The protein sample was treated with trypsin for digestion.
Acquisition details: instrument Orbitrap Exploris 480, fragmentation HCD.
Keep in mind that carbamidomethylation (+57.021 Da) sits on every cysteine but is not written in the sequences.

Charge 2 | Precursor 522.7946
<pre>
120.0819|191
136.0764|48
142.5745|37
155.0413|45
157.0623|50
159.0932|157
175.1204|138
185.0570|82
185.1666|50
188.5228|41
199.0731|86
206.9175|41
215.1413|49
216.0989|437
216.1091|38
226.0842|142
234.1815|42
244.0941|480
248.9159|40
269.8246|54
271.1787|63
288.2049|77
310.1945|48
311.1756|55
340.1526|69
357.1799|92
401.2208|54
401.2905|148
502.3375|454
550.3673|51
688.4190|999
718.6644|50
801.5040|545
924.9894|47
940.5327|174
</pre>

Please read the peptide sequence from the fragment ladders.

The precursor ion (m/z 522.7946, charge 2+) has a neutral mass of 1043.575 Da.

y series, C-terminal end first, starting from the mass of water plus a proton (19.018):
y1 175.1204: +156.1026 = R
y2 288.2049: +113.0845 = L/I
y3 401.2905: +113.0856 = L/I
y4 502.3375: +101.0470 = T
y5 688.4190: +186.0815 = W
y6 801.5040: +113.0850 = L/I
From: last y ion; to: whole peptide (MH+); difference: 243.08 = perhaps D + Q, or E + N (order unknown)

b ladder, starting at 1.007 for a proton, read from the N-terminus:
b2 244.0941: +243.0868 = perhaps D + Q, or E + N, or G + W (order unknown)
b3 357.1799: +113.0858 = L/I

The steps fix [gap 243.0868]LWTLLR, where a mass stands for residues that they leave open. L = Leu or Ile.

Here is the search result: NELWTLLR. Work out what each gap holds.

NE weighs 243.086, for the gap of 243.0868.
Peptide mass: 1043.576 Da (calculated).

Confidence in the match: firm
Peak labels: 175.12 = y1 | 288.20 = y2 | 401.29 = y3 | 502.34 = y4 | 688.42 = y5 | 801.50 = y6 | 244.09 = b2 | 357.18 = b3 | 271.18 = y2-NH3 | 226.08 = b2-H2O | 340.15 = b3-NH3 | 216.10 = a2 | 215.14 = int. TL | 401.22 = int. LWT | 159.09 = immonium W